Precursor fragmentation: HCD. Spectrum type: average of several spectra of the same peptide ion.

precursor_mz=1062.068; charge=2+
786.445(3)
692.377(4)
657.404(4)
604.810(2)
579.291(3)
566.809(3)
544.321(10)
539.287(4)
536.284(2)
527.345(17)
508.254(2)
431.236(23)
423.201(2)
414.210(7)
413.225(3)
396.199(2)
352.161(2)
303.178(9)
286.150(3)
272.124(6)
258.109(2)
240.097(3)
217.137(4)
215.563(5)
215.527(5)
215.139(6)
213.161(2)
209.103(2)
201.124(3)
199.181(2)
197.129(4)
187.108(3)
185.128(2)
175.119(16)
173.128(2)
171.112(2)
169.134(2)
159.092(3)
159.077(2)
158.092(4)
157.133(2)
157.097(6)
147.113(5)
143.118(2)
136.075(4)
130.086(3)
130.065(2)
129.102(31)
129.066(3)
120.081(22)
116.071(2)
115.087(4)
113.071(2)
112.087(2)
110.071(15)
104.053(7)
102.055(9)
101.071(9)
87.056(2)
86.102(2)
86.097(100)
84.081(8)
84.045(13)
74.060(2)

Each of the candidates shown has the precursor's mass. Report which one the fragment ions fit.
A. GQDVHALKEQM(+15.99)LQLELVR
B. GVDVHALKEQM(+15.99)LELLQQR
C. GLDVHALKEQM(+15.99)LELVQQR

The answer is B. Series b and y, matched ions: 1 for A, 12 for B and 5 for C.

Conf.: 99%
What each peak is:
m/z 84.045: immonium E-H2O
m/z 84.081: immonium K-NH3
m/z 86.097: immonium L/I
m/z 101.071: immonium Q
m/z 102.055: immonium E
m/z 104.053: immonium M
m/z 110.071: immonium H
m/z 112.087: immonium R-NH3
m/z 129.102: a2
m/z 157.097: b2
m/z 157.133: int(AL-CO)
m/z 158.092: y1-NH3
m/z 175.119: y1
m/z 185.128: int(AL)
m/z 209.103: int(HA)
m/z 240.097: int(EQ-H2O)
m/z 258.109: int(EQ)
m/z 272.124: b3
m/z 286.150: y2-NH3
m/z 303.178: y2
m/z 352.161: int(DVH)
m/z 413.225: y3-H2O
m/z 414.210: y3-NH3
m/z 423.201: int(DVHA)
m/z 431.236: y3
m/z 508.254: b5
m/z 539.287: b10 2+
m/z 544.321: y4
m/z 579.291: b6
m/z 657.404: y5
m/z 692.377: b7
m/z 786.445: y6